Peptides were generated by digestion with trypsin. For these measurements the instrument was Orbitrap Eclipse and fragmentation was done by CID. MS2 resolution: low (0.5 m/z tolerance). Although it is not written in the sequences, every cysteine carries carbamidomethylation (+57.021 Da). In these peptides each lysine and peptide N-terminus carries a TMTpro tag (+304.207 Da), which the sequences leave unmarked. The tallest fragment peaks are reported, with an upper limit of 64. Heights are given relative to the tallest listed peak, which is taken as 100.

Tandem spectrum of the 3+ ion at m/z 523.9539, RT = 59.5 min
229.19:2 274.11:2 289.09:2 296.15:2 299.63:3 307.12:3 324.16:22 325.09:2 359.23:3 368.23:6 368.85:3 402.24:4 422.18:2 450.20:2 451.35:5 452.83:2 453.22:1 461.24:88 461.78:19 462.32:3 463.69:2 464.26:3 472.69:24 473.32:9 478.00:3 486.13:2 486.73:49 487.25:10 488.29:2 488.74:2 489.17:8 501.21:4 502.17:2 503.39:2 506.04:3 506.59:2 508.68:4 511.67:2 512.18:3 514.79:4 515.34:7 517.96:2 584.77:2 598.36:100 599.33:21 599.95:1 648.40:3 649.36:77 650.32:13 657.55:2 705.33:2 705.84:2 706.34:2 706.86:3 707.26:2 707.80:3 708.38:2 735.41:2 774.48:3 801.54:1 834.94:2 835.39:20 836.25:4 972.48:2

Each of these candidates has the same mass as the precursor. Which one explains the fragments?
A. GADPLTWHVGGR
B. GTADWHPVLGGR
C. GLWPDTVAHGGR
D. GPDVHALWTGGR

Option: B; peptide: GTADWHPVLGGR.

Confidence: high, 99%
Explained peaks: y6^2 = 299.63 | y7^2 = 368.23 | y4 = 402.24 | y8^2 = 461.24 | b6^2 = 486.73 | y6 = 598.36 | y6 iso1 = 599.33 | b4 = 649.36 | b4 iso1 = 650.32 | y7 = 735.41 | b5 = 835.39 | b5 iso1 = 836.25 | b6 = 972.48